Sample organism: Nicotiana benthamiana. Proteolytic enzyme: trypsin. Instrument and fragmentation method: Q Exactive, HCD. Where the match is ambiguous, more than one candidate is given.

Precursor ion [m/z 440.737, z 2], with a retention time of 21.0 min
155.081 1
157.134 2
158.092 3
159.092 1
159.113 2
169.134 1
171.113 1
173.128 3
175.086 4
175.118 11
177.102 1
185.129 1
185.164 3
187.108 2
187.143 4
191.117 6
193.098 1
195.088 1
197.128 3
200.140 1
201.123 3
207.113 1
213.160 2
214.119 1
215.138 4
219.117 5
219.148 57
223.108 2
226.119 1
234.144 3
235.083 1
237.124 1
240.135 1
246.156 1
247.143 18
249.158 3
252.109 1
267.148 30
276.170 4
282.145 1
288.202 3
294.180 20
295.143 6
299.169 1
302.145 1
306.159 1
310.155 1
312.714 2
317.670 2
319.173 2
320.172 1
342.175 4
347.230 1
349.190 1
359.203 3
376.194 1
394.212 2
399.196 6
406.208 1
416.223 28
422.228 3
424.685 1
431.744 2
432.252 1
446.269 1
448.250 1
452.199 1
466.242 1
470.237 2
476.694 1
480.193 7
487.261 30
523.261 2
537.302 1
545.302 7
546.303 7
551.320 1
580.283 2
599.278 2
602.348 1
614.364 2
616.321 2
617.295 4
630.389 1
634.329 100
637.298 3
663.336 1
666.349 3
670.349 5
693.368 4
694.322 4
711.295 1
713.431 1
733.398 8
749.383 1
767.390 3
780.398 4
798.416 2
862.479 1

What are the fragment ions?
155.081 = internal GP, 158.092 = y1-NH3, 175.118 = y1, 219.148 = a2, 226.119 = internal AGP, 247.143 = b2, 317.670 = y6++, 342.175 = y3-NH3, 359.203 = y3, 394.212 = b3, 399.196 = y4-NH3, 416.223 = y4, 470.237 = y5-NH3, 487.261 = y5, 616.321 = y6-H2O, 634.329 = y6, 733.398 = y7

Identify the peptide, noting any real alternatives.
{"FVFAGPSR": 0.99}

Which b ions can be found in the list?
b2 and b3.

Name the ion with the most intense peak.
Assignment for m/z 634.329: y6, i.e. the last 6 residues (FAGPSR), charge 1+.